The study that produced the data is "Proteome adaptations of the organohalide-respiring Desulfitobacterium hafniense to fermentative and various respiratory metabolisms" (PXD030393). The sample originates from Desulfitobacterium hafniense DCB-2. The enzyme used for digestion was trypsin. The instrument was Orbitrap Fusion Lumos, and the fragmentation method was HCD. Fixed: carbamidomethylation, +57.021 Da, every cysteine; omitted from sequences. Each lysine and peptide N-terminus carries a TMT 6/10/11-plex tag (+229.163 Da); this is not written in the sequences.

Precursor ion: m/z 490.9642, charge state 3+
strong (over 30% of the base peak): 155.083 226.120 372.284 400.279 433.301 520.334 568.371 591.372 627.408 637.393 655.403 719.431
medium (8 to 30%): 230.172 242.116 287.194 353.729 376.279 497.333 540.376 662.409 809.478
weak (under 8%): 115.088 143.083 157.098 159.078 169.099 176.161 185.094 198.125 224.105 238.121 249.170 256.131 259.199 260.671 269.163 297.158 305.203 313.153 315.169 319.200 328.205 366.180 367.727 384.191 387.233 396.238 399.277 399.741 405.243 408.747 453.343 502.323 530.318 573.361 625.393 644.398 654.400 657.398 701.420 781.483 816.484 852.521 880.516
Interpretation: GLPASPGAASGK - 99%
Molecular formula: C59[13C]8H113N15[15N]2O19
Mass error: +6.8 ppm
Matched intensity: 92%
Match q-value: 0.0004
Protein's organism: Desulfitobacterium hafniense
Peak identities: 115.088 int AA-CO | 143.083 int AA | 155.083 int PG | 157.098 int SP-CO | 159.078 int AS | 169.099 int PA | 185.094 int SP | 224.105 int SPG-H2O | 226.120 int PGA | 230.172 whole tag | 238.121 int PAS-H2O | 242.116 int SPG | 256.131 int PAS | 259.199 a1 | 260.671 y3++ | 287.194 b1 | 297.158 int PGAA | 313.153 int ASPG | 372.284 a2 | 376.279 y1 | 384.191 int PGAAS | 399.741 y7-H2O++ | 400.279 b2 | 408.747 y7++ | 433.301 y2 | 497.333 b3 | 502.323 y3-H2O | 520.334 y3 | 540.376 a4 | 568.371 b4 | 573.361 y4-H2O | 591.372 y4 | 627.408 a5 | 637.393 b5-H2O | 644.398 y5-H2O | 655.403 b5 | 662.409 y5 | 701.420 y6-H2O | 719.431 y6 | 781.483 a7 | 809.478 b7 | 816.484 y7 | 852.521 a8 | 880.516 b8